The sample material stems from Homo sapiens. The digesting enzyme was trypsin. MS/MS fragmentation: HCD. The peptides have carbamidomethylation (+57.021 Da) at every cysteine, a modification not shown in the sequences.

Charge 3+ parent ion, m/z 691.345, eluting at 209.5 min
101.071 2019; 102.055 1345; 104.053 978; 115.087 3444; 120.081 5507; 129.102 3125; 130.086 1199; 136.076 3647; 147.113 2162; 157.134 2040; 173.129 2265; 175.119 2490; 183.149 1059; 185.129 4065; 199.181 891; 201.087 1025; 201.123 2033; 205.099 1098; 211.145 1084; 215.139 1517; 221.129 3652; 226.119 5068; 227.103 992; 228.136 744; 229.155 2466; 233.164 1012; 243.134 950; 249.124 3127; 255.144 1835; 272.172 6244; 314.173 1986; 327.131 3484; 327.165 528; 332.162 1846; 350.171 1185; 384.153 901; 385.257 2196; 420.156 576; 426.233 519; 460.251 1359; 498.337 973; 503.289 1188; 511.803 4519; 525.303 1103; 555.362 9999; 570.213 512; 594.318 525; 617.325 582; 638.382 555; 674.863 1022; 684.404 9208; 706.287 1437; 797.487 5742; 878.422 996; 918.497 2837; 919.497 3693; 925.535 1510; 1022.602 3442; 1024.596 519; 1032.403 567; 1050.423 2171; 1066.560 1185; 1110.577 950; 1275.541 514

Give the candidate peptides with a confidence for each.
TFTMEGGPGGDPQLEGLIPR (confidence 99%)

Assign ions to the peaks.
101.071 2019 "imm(Q)"; 102.055 1345 "imm(E)"; 104.053 978 "imm(M)"; 115.087 3444 "?"; 120.081 5507 "imm(F)"; 129.102 3125 "?"; 130.086 1199 "?"; 136.076 3647 "?"; 147.113 2162 "?"; 157.134 2040 "?"; 173.129 2265 "?"; 175.119 2490 "y1"; 183.149 1059 "int(IP-CO)"; 185.129 4065 "?"; 199.181 891 "?"; 201.087 1025 "?"; 201.123 2033 "?"; 205.099 1098 "?"; 211.145 1084 "int(IP)"; 215.139 1517 "int(LE-CO)"; 221.129 3652 "a2"; 226.119 5068 "int(PQ)"; 227.103 992 "?"; 228.136 744 "?"; 229.155 2466 "?"; 233.164 1012 "?"; 243.134 950 "int(LE)"; 249.124 3127 "b2"; 255.144 1835 "y2-NH3"; 272.172 6244 "y2"; 314.173 1986 "?"; 327.131 3484 "int(PGGD)"; 327.165 528 "?"; 332.162 1846 "b3-H2O"; 350.171 1185 "b3"; 384.153 901 "?"; 385.257 2196 "y3"; 420.156 576 "?"; 426.233 519 "?"; 460.251 1359 "?"; 498.337 973 "y4"; 503.289 1188 "y9-NH3++"; 511.803 4519 "y9++"; 525.303 1103 "?"; 555.362 9999 "y5"; 570.213 512 "?"; 594.318 525 "?"; 617.325 582 "?"; 638.382 555 "?"; 674.863 1022 "y13++"; 684.404 9208 "y6"; 706.287 1437 "b7-H2O"; 797.487 5742 "y7"; 878.422 996 "?"; 918.497 2837 "?"; 919.497 3693 "?"; 925.535 1510 "?"; 1022.602 3442 "y9"; 1024.596 519 "?"; 1032.403 567 "b11-H2O"; 1050.423 2171 "b11"; 1066.560 1185 "?"; 1110.577 950 "?"; 1275.541 514 "b13"

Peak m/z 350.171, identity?
The signal at m/z 350.171 corresponds to b3, namely the first 3 residues (TFT), charge 1+.

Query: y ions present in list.
y1, y2, y3, y4, y5, y6, y7, y9 and y13.

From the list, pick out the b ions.
b2, b3, b11 and b13.

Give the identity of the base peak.
At m/z 555.362: y5, corresponding to the last 5 residues (GLIPR), charge 1+.